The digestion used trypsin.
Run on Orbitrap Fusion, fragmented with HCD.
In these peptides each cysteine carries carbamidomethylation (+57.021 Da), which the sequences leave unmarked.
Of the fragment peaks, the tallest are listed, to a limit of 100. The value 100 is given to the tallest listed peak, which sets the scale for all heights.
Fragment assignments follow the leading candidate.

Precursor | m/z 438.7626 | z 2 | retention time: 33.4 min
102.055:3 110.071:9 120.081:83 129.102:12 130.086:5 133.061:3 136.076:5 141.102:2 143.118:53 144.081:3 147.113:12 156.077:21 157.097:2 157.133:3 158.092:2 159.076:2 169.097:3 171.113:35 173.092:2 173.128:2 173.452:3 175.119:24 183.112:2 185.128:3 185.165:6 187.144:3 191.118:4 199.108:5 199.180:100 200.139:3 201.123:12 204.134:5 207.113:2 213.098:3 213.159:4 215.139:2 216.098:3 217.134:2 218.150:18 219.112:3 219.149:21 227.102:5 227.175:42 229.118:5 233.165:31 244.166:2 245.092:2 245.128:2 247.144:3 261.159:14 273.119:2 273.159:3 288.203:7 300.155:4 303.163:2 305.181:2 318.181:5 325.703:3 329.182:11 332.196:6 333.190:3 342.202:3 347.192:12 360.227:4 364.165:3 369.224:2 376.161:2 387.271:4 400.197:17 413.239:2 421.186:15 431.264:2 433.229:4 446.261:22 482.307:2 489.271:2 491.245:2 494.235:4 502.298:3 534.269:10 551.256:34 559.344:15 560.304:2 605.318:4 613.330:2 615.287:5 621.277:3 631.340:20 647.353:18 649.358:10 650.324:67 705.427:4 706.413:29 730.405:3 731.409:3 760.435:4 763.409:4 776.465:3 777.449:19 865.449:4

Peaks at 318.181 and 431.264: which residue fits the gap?
The separation is 113.083, consistent with leucine or isoleucine (L/I) at residue mass 113.084.

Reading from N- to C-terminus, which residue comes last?
The residue is lysine (K).

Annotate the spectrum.
120.08: imm F | 143.12: a2 | 171.11: b2 | 706.41: y6 | 446.26: y4 | 777.45: y7 | 218.15: y2 | 559.34: y5 | 347.19: y3 | 201.12: y2-NH3 | 129.10: y1-H2O | 147.11: y1 | 329.18: y3-H2O | 332.20: AFL internal | 318.18: b3 | 130.09: y1-NH3 | 360.23: FLV internal | 300.16: VEA internal | 200.14: y2-H2O | 102.06: imm E | 342.20: LVE internal | 489.27: FLVE internal | 413.24: LVEA internal | 431.26: b4

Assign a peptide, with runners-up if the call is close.
VAFLVEAK
P(correct): 0.99
Likely interfering peptide: ILLIGCGK/2 at m/z 437.26, with 204.13: y2 | 227.18: b2 | 364.17: y3 | 421.19: y4 | 534.27: y5 | 647.35: y6 | 760.44: y7